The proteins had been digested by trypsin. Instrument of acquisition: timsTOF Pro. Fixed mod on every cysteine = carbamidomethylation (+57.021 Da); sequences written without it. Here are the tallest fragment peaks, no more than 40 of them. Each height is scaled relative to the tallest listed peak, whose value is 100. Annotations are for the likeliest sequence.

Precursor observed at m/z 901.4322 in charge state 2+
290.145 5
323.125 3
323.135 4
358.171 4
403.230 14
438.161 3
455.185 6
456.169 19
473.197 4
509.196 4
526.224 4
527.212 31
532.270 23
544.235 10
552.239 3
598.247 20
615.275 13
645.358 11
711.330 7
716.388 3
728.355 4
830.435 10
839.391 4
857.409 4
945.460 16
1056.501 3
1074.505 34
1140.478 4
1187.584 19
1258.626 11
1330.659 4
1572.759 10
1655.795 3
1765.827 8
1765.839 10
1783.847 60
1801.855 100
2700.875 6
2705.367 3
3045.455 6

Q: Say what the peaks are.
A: 290.145 y2, 403.230 y3, 532.270 y4, 645.358 y5, 716.388 y6, 830.435 y7, 945.460 y8, 1074.505 y9, 1187.584 y10, 1258.626 y11, 1572.759 y14, 358.171 b3, 473.197 b4, 544.235 b5, 615.275 b6, 728.355 b7, 857.409 b8, 1056.501 y9-H2O, 1655.795 y15-H2O, 455.185 b4-H2O, 456.169 b4-NH3, 526.224 b5-H2O, 527.212 b5-NH3, 598.247 b6-NH3, 711.330 b7-NH3, 839.391 b8-H2O, 1140.478 b11-NH3, 1801.855 parent

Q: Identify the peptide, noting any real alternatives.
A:
* QTQDAALEDNALEIDR (high, 99%)

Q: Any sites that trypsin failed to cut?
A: No.

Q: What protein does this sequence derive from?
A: Intermediate filament-like cell shape determinant creS (creS, A0A0H3CD98), residues 130 to 145.

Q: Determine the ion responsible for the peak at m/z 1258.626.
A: m/z 1258.626 is labelled y11, which refers to the last 11 residues (ALEDNALEIDR), charge 1+.

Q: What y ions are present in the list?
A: y2, y3, y4, y5, y6, y7, y8, y9, y10, y11 and y14.